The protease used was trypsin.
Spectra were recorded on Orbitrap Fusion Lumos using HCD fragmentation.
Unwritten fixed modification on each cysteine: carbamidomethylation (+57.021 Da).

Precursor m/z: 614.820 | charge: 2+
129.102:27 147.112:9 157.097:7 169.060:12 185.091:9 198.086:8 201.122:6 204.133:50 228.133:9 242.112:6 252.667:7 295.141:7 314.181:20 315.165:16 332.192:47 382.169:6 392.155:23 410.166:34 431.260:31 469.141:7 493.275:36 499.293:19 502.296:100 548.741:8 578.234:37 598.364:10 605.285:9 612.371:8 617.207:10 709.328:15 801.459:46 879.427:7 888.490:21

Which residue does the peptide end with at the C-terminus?
Lysine, K.

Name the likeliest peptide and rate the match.
EGGPSWIAVQGK
Confidence in the match: 0.99

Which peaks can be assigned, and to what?
129.102,y1-H2O
147.112,y1
157.097,int(PS-CO)
169.060,b2-H2O
185.091,int(PS)
204.133,y2
228.133,int(VQ)
242.112,int(GPS)
314.181,y3-H2O
315.165,y3-NH3
332.192,y3
410.166,b5-H2O
431.260,y4
493.275,y9++
502.296,y5
709.328,b7-H2O
801.459,y7
879.427,b9-H2O
888.490,y8

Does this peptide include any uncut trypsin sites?
No site was missed.

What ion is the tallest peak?
Peak m/z 502.296 -> y5: the last 5 residues (AVQGK), charge 1+.